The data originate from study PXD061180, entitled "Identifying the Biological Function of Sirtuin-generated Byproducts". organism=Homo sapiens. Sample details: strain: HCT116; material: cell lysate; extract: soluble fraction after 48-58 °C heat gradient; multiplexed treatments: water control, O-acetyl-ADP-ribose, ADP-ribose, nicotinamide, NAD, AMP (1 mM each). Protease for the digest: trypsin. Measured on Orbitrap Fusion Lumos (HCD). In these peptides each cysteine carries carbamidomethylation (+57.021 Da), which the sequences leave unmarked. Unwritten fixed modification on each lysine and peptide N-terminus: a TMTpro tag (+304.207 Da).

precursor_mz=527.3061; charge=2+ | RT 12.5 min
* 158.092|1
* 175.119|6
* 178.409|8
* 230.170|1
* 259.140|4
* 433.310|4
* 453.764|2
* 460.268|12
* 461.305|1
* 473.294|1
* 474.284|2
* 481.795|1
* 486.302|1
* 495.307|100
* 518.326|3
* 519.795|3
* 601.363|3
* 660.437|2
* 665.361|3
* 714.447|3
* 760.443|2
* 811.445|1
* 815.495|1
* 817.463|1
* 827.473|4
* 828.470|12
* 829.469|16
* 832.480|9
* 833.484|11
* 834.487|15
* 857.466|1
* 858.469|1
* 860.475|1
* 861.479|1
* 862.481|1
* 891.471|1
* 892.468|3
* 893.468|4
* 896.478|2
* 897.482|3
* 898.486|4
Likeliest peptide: GVGM[Oxidation]LTR [fairly high]
Modified residues: oxidation on M4; Share of listed intensity explained: 52%; Cleavages seen: 4 of 6; Protein match: Nck-associated protein 1 (NCKAP1, Q9Y2A7); Location: 24-30; Measured neutral mass: 1052.598 Da
Assignments:
| m/z | ion |
|---|---|
| 495.307 | prec-CH4SO++ |
| 175.119 | y1 |
| 433.310 | a2 |
| 259.140 | y2-NH3 |
| 665.361 | b4 |
| 601.363 | b4-CH4SO |
| 714.447 | b5-CH4SO |
| 518.326 | b3 |
| 760.443 | b5-H2O |
| 461.305 | b2 |
| 862.481 | b6-H2O isotope |
| 861.479 | b6-H2O |
| 815.495 | b6-CH4SO |
| 158.092 | y1-NH3 |